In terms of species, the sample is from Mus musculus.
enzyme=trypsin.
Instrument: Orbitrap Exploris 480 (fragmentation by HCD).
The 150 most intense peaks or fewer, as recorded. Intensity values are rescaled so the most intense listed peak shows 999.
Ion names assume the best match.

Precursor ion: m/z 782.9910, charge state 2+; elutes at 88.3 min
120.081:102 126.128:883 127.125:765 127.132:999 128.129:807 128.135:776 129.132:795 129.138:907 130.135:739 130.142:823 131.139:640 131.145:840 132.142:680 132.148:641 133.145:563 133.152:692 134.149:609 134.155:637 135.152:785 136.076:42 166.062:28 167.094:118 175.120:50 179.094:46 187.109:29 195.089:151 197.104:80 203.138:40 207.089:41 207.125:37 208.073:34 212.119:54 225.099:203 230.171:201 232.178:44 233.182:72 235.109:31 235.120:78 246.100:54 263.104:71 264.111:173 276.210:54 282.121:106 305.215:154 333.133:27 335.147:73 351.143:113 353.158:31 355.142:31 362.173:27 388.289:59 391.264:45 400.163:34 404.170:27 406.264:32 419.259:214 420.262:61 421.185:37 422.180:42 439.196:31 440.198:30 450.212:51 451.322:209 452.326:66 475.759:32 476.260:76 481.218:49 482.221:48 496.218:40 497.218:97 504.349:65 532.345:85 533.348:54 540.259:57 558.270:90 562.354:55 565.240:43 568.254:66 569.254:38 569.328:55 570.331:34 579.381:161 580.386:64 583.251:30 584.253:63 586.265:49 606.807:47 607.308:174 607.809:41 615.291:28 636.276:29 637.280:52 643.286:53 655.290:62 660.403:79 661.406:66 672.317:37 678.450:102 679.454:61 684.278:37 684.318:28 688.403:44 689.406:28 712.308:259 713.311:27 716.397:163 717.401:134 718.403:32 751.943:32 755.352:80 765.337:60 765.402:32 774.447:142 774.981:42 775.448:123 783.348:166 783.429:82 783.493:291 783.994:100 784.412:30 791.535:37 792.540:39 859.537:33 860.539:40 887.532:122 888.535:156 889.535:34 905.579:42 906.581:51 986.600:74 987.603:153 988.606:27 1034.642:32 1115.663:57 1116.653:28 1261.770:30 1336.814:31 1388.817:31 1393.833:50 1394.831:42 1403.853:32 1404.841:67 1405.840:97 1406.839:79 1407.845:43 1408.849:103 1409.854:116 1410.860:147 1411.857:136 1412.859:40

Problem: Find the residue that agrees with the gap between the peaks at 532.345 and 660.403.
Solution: Gap: 128.058 | Match: glutamine (Q) | Residue mass: 128.059

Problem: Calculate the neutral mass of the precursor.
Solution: By the relation M = (m/z − 1.00728) × 2, M is 1563.967 Da.

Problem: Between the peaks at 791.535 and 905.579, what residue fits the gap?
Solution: Delta = 114.044; match: asparagine (N) (residue mass 114.043).

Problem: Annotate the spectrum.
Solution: y(1) (451.322), y(2) (579.381), y(3) (678.450), y(4) (791.535), y(5) (905.579), b(1) (419.259), b(2) (532.345), b(3) (660.403), b(4) (774.447), b(5) (887.532), b(6) (986.600), y(2)-17 (562.354), a(1) (391.264), a(2) (504.349), a(5) (859.537), tag ion (305.215), tag reporter (126.128), tag reporter (127.125), tag reporter (127.132), tag reporter (128.129), tag reporter (128.135), tag reporter (129.132), tag reporter (129.138), tag reporter (130.135), tag reporter (130.142), tag reporter (131.139), tag reporter (131.145), tag reporter (132.142), tag reporter (132.148), tag reporter (133.145), tag reporter (133.152), tag reporter (134.149), tag reporter (134.155), tag reporter (135.152), b(1) iso1 (420.262), y(1) iso1 (452.326), b(2) iso1 (533.348), y(2) iso1 (580.386), b(3) iso1 (661.406), y(3) iso1 (679.454), b(4) iso1 (775.448)

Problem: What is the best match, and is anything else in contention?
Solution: (+304.21)-NIQNLVQK(+304.21) - very strong